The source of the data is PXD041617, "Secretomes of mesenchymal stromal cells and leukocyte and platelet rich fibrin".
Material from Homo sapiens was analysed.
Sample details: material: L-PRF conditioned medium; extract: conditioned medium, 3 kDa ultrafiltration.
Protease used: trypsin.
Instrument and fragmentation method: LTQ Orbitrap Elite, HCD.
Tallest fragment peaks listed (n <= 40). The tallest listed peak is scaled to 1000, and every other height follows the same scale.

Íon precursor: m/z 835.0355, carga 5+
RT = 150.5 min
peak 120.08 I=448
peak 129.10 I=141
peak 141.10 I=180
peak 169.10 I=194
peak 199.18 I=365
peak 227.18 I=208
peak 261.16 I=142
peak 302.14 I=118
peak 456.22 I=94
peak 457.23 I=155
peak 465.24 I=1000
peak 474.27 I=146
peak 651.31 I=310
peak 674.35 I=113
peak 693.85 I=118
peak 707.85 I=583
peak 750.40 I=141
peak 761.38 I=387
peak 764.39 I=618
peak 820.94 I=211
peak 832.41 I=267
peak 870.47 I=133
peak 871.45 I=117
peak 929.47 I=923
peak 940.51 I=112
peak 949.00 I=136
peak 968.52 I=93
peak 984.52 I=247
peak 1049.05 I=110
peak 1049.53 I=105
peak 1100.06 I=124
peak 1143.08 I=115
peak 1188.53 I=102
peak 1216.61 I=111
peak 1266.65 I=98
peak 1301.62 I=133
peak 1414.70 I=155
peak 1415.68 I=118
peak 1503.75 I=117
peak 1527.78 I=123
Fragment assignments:
120.08,imm F
129.10,y1-H2O
141.10,PA-CO internal
169.10,PA internal
199.18,a2
227.18,b2
261.16,y2
302.14,TEA internal
457.23,b4
465.24,y9++
474.27,y4
674.35,y6
707.85,b12++
761.38,y7
764.39,b13++
820.94,b14++
832.41,y8
870.47,b15++
929.47,y9
949.00,y17++
984.52,y18++
1049.05,y19++
1143.08,y21++
1216.61,y22++
1414.70,b12
1527.78,b13
Top hit: ILDDLSPRDQFNLIVFSTEATQWRPSLVPASAENVNK - 90%
Modified residues: none
Error: +0.6 ppm
Cleavages seen: 16 of 36
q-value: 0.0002
Protein match: Inter-alpha-trypsin inhibitor heavy chain H4 (ITIH4, Q14624)
Residues: 300-336
Organism: Homo sapiens
Residues the ladder does not order: L5-N12, S17-T18, T21-V28, A32-E33, N34-V35, N36-K37